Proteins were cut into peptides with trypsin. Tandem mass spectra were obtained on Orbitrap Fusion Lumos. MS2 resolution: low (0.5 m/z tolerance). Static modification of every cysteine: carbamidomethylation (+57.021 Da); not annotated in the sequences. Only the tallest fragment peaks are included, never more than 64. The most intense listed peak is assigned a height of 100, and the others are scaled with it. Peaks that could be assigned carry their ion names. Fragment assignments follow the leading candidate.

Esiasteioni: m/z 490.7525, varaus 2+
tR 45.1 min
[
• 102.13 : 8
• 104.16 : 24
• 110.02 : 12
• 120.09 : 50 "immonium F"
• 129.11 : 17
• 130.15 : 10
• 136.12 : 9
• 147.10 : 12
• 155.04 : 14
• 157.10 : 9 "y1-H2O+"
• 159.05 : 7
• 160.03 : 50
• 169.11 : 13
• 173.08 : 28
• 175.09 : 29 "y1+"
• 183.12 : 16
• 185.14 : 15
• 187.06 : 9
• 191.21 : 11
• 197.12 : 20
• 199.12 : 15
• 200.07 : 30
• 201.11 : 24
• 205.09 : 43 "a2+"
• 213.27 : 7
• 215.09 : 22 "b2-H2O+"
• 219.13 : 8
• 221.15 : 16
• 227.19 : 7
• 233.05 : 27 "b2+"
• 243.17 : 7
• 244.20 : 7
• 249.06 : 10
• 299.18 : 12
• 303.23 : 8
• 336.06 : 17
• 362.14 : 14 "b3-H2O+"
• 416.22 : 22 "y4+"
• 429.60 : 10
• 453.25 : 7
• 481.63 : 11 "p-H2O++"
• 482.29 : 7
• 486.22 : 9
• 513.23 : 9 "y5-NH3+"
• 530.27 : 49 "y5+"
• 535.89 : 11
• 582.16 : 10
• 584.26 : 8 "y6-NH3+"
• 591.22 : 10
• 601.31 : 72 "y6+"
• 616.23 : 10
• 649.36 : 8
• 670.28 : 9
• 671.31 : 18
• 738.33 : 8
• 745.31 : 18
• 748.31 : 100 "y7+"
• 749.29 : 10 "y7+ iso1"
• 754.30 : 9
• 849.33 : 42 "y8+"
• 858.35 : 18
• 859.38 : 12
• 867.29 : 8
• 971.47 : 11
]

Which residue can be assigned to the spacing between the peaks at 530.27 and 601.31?
Gap: 71.04 | Match: alanine (A) | Residue mass: 71.04

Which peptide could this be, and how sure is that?
- MTFANGALR (99%)

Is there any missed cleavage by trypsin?
Missed sites: 0.

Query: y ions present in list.
y1, y4, y5, y6, y7 and y8.